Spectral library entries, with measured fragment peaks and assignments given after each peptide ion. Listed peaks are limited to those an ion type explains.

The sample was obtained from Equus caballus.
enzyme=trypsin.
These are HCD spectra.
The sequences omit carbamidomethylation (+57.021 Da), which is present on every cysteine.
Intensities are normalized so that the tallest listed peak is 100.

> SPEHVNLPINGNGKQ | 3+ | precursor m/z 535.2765
    pk 147.077 39.62 y(1)
    pk 185.092 33.03 b(2)
    pk 275.172 9.83 y(2)
    pk 325.189 10.12 internal-NLP
    pk 332.194 13.45 y(3)
    pk 332.655 23.68 b(6)²⁺
    pk 429.210 10.08 y(4)-NH3
    pk 451.193 13.06 b(4)
    pk 503.257 23.41 y(5)
    pk 550.260 26.63 b(5)
    pk 577.275 18.57 internal-PEHVN
    pk 600.279 12.68 y(6)-NH3
    pk 617.300 54.48 y(6)
    pk 664.304 66.13 b(6)
    pk 749.392 11.02 a(7)
    pk 777.389 100.00 b(7)
    pk 827.434 29.58 y(8)
Certainty: confident, 99%

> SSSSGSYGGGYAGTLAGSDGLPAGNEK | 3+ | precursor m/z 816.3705
    pk 141.102 2.57 internal-PA-CO
    pk 147.076 3.60 a(2)
    pk 147.113 2.25 y(1)
    pk 157.061 5.42 b(2)-H2O
    pk 169.097 2.86 internal-PA
    pk 175.071 5.62 b(2)
    pk 185.129 2.40 internal-LA
    pk 215.139 2.34 internal-TL
    pk 226.119 2.57 internal-PAG
    pk 244.093 5.96 b(3)-H2O
    pk 258.145 3.67 y(2)-H2O
    pk 260.088 3.34 internal-GSD
    pk 276.156 3.10 y(2)
    pk 301.115 2.75 internal-GNE
    pk 308.159 8.21 y(6)²⁺
    pk 317.110 2.17 internal-GSDG
    pk 331.125 4.21 b(4)-H2O
    pk 340.162 7.45 internal-PAGN
    pk 373.172 2.15 y(3)-NH3
    pk 388.147 2.63 b(5)-H2O
    pk 390.200 4.04 y(3)
    pk 430.196 3.22 y(4)-NH3
    pk 447.220 15.98 y(4)
    pk 469.202 10.20 internal-PAGNE
    pk 475.179 2.71 b(6)-H2O
    pk 501.230 2.30 y(5)-NH3
    pk 518.257 8.70 y(5)
    pk 597.303 6.56 y(6)-H2O
    pk 598.286 10.41 y(6)-NH3
    pk 615.310 100.00 y(6)
    pk 638.249 3.18 b(7)-H2O
    pk 695.271 2.21 b(8)-H2O
    pk 728.398 4.17 y(7)
    pk 785.416 16.93 y(8)
    pk 827.317 2.85 b(10)
    pk 900.446 6.45 y(9)
    pk 987.472 6.98 y(10)
    pk 1026.491 3.77 y(11)-H2O
    pk 1044.498 22.97 y(11)
    pk 1097.526 3.94 y(12)-H2O
    pk 1115.533 12.38 y(12)
    pk 1201.471 6.91 b(14)-H2O
Certainty: confident, 99%

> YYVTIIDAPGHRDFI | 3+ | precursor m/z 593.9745
    pk 173.128 13.28 internal-VT-CO
    pk 183.113 9.27 internal-VT-H2O
    pk 187.144 42.21 internal-TI-CO
    pk 197.129 3.84 internal-TI-H2O
    pk 199.181 11.21 internal-II-CO
    pk 201.123 29.08 internal-VT
    pk 215.139 23.39 internal-TI
    pk 227.176 5.00 internal-II
    pk 229.118 13.70 internal-ID
    pk 235.144 10.06 internal-YV-CO
    pk 263.139 5.59 internal-YV
    pk 279.170 2.85 y(2)
    pk 299.139 100.00 a(2)
    pk 327.134 26.37 b(2)
    pk 342.203 8.41 internal-IID
    pk 346.177 7.81 internal-YVT-H2O
    pk 364.186 5.42 internal-YVT
    pk 421.220 20.31 y(7)²⁺
    pk 443.250 4.60 internal-TIID
    pk 456.737 6.46 y(8)²⁺
    pk 514.252 3.89 y(9)²⁺
    pk 550.295 6.30 y(4)
    pk 563.272 4.01 internal-PGHRD
    pk 570.795 4.79 y(10)²⁺
    pk 687.359 6.82 y(5)
    pk 744.378 18.49 y(6)
    pk 841.432 75.44 y(7)
    pk 894.453 4.94 y(8)-H2O
    pk 912.469 57.03 y(8)
    pk 1010.477 4.38 y(9)-NH3
    pk 1027.498 40.97 y(9)
    pk 1140.579 25.78 y(10)
    pk 1253.657 5.50 y(11)
Certainty: confident, 99%